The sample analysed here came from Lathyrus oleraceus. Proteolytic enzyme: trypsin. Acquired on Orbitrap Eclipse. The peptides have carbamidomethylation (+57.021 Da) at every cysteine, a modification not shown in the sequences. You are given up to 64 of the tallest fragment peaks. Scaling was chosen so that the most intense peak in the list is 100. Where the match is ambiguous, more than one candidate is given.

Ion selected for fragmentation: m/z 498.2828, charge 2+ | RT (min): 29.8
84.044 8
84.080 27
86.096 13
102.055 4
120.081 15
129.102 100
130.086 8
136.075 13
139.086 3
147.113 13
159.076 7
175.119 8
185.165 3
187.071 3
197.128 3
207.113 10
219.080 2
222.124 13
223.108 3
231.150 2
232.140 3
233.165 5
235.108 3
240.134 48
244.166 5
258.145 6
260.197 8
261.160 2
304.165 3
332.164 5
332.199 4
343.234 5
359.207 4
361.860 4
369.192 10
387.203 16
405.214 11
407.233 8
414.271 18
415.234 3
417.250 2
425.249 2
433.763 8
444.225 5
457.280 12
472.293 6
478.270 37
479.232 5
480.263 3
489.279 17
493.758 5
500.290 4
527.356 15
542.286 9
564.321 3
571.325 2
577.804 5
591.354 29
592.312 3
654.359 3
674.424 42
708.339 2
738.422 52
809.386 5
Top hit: EKFIAM(ox)LK 99%
PTMs: oxidation on M6
Chemical formula: C46H78N10O12S
Precursor mass error: -1.1 ppm
Bonds covered: 7 of 7
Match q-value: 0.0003
Neutral mass: 994.551 Da
Order taken from the database: none
Peak annotations:
mz,ion
129.102,y1-H2O
738.422,y6
240.134,b2-H2O
674.424,y6-CH4SO
478.270,y4
591.354,y5
84.080,Imm-K-NH3
414.271,y4-CH4SO
489.279,parent-H2O 2+
387.203,b3-H2O
120.081,Imm-F
527.356,y5-CH4SO
86.096,Imm-L/I
147.113,y1
405.214,b3
130.086,y1-NH3
84.044,Imm-E-H2O
260.197,y2
407.233,y3
433.763,y7 2+
258.145,b2
479.232,FIAM(ox) internal
343.234,y3-CH4SO
233.165,FI-CO internal
332.164,IAM(ox) internal
102.055,a1
500.290,b4-H2O
332.199,FIA internal
261.160,FI internal
571.325,b5-H2O
219.080,AM(ox) internal
425.249,y7-NH3 2+